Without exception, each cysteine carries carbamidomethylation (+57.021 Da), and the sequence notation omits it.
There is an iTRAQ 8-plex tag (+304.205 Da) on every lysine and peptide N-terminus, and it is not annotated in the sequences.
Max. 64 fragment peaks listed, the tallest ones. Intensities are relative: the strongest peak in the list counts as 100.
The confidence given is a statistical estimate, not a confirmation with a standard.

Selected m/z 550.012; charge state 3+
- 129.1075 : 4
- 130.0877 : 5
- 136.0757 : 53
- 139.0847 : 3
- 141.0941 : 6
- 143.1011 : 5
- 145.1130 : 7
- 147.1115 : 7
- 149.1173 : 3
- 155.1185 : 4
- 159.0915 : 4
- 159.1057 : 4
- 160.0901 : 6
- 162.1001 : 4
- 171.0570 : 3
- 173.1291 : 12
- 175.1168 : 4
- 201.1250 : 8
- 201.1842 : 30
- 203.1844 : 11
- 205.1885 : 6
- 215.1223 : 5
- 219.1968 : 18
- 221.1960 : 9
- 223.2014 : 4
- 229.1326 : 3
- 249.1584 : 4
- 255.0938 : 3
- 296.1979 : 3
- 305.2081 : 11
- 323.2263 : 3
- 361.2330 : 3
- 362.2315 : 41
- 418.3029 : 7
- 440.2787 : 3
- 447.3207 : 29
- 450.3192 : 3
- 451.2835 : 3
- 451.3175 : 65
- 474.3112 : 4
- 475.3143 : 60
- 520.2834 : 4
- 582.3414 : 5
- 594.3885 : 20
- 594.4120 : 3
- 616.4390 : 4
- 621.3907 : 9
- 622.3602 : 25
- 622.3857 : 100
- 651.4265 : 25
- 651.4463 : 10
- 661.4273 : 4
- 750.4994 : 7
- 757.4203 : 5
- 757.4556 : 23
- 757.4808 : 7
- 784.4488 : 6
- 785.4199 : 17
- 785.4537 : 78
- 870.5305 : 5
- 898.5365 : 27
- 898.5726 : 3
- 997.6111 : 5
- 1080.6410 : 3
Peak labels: imm(Y) at 136.0757, int VT-CO at 173.1291, int VT at 201.1250, b1 at 362.2315, a2 at 447.3207, y1 at 451.3175, b2 at 475.3143, a3 at 594.3885, b3 at 622.3857, y3 at 651.4265, y4 at 750.4994, a4 at 757.4556, b4 at 785.4537, b5 at 898.5365, b6 at 997.6111, b7-H2O at 1080.6410
Candidate sequences:
- GLFYLVTVK, probability 99%
Mods: only the fixed ones
Molecular formula: C66[13C]14H130N16[15N]2O18
Calculated monoisotopic mass: 1647.0221 Da
Intensity explained: 64%
Cleavages seen: 7 of 8

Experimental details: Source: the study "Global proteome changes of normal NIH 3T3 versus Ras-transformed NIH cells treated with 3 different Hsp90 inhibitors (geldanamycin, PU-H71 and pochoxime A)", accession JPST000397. Origin (species): Mus musculus. Experimental condition: material: cultured fibroblast cells; time: 24 h treatment; medium: DMEM with 10% fetal bovine serum; mixed in run: normal NIH-3T3 and Ras-transformed NIH-3T3 cells treated with vehicle (DMSO), geldanamycin, PU-H71 or pochoxime A. Enzyme: trypsin. Which instrument? TripleTOF 5600.